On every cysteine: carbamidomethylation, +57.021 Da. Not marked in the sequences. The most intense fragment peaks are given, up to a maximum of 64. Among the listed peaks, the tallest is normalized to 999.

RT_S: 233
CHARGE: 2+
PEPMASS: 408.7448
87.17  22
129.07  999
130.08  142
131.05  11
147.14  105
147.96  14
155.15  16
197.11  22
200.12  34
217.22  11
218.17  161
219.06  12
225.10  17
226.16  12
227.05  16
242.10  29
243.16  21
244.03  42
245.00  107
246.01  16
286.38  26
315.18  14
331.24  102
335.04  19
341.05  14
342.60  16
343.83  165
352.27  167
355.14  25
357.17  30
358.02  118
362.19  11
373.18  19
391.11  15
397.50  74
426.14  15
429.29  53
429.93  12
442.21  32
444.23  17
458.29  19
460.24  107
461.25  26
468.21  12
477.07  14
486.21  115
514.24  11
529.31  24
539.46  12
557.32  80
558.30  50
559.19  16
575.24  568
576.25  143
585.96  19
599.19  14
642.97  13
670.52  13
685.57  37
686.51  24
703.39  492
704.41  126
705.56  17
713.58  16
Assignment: IKDELAK (prob. 90%)
Formula: C36H65N9O12
Intensity explained: 70%
Residues whose order the peaks leave open: none
Fragment annotation: {"129.07": "y1-18", "147.14": "y1", "200.12": "y2-18", "218.17": "y2", "242.10": "b2", "331.24": "y3", "352.27": "y6^2", "357.17": "b3", "442.21": "y4-18", "460.24": "y4", "461.25": "y4 M+1", "486.21": "b4", "557.32": "y5-18", "575.24": "y5", "576.25": "y5 M+1", "703.39": "y6", "704.41": "y6 M+1"}

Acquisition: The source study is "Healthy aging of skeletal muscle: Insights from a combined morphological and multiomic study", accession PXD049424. Source species: Homo sapiens. Recorded for this sample: material: skeletal muscle biopsy; clinical group: healthy (no neuromuscular disorder); extract: whole tissue protein lysate, tryptic digest. Enzyme: trypsin. Tandem mass spectra were obtained on Orbitrap Fusion Lumos by means of HCD fragmentation. Fragment masses are of low resolution, good to about 0.5 m/z.